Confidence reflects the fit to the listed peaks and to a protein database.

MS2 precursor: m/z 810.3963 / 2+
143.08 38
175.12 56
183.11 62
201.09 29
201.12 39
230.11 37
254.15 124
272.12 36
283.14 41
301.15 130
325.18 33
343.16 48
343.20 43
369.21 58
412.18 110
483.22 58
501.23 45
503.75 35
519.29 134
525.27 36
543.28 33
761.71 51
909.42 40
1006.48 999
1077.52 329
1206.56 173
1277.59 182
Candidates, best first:
- LSAAAEAPTSSDTVSGR (confidence 0.99)
Modified residues: none
Chemical formula: C65H110N20O28
Monoisotopic mass: 1618.7798 Da
Matched intensity: 88%
Bond coverage: 8 of 16
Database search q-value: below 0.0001
Protein match: GCVT N-terminal domain-containing protein (CHLRE_12g552850v5, A0A2K3D614)
Species: Chlamydomonas reinhardtii
Observed mass: 1618.778 Da
Order not fixed by the main ion series: L1-S2, T9-D12, T13-G16
Fragment assignments:
ion	m/z
y1	175.12
y5	519.29
y9	909.42
y10	1006.48
y10++	503.75
y11	1077.52
y12	1206.56
y13	1277.59
b2	201.12
b4	343.20
b6	543.28
b2-H2O	183.11
b3-H2O	254.15
b4-H2O	325.18
b6-H2O	525.27
int AA	143.08
int AE	201.09
int SAA	230.11
int AAE	272.12
int SAAA	301.15
int AAAE	343.16

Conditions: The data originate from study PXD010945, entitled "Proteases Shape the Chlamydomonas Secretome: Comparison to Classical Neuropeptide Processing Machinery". Material from Chlamydomonas reinhardtii was analysed. The sample: material: soluble secretome of mating gametes; extract: SDS-PAGE gel slice, tryptic digest. Cleaved with trypsin. Spectrometer: Orbitrap Fusion.